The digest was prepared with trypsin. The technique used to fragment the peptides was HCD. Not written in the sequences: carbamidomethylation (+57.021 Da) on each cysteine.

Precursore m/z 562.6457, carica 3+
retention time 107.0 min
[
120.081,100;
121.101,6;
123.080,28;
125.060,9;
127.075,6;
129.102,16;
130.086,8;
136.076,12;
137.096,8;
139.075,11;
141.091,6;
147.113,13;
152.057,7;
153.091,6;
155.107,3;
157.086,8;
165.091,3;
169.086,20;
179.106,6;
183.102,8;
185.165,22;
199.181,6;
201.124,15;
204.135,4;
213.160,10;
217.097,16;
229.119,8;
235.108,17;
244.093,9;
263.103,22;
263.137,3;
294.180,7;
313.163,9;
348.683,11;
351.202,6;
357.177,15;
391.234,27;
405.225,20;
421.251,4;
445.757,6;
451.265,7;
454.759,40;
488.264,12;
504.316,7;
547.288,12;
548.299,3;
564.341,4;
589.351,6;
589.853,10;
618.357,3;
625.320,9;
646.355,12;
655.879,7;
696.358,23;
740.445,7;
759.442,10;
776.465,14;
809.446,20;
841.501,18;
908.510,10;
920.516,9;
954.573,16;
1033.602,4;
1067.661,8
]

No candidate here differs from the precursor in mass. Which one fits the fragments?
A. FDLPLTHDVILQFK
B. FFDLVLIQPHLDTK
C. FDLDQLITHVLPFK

Best fit: C
Number of matched b and y ions: 4 for A, 1 for B and 11 for C.

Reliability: near certain, 99%
Interpreted peaks:
m/z 147.11: y1
m/z 294.18: y2
m/z 391.23: y3
m/z 504.32: y4
m/z 740.45: y6
m/z 841.50: y7
m/z 421.25: y7++
m/z 954.57: y8
m/z 1067.66: y9
m/z 655.88: y11++
m/z 263.10: b2
m/z 129.10: y1-H2O
m/z 130.09: y1-NH3
m/z 589.35: y10-H2O++
m/z 589.85: y10-NH3++
m/z 235.11: a2
m/z 357.18: LDQ internal
m/z 451.27: ITHV internal
m/z 120.08: F immonium